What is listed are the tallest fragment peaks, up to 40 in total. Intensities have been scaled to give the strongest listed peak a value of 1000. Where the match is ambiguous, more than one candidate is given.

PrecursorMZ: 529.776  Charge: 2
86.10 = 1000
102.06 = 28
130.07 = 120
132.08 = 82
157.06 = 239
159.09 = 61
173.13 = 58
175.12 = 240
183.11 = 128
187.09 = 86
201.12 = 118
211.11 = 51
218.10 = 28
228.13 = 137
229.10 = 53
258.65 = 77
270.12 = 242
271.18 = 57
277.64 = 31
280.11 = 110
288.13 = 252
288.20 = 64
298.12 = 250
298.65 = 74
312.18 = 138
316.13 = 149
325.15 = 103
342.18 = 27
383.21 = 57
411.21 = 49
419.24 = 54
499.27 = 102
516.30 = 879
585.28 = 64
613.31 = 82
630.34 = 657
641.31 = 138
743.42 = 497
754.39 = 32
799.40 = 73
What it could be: {"EWINPMIR": "very high, 99%"}
Molecular formula: C48H75N13O12S
Theoretical neutral mass: 1057.5379 Da
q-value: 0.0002
Protein: PDZ and LIM domain protein Zasp (Zasp52, A1ZA47)
Protein's organism: Drosophila melanogaster
Precursor neutral mass: 1057.537 Da
Residues whose order the peaks leave open: E1-W2
Matched peaks: 86.10 -> immonium L/I, 102.06 -> a1, 159.09 -> immonium W, 175.12 -> y1, 228.13 -> internal IN, 229.10 -> internal PM, 258.65 -> y4(2+), 271.18 -> y2-NH3, 288.13 -> a2, 288.20 -> y2, 298.12 -> b2-H2O, 316.13 -> b2, 411.21 -> b3-H2O, 419.24 -> y3, 499.27 -> y4-NH3, 516.30 -> y4, 613.31 -> y5-NH3, 630.34 -> y5, 743.42 -> y6

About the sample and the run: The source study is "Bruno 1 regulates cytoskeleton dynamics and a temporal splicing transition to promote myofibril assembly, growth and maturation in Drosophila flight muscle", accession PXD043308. Derived from Drosophila melanogaster. Sample conditions: material: flight muscle. The peptides result from digestion with trypsin. These are HCD spectra acquired on Q Exactive HF.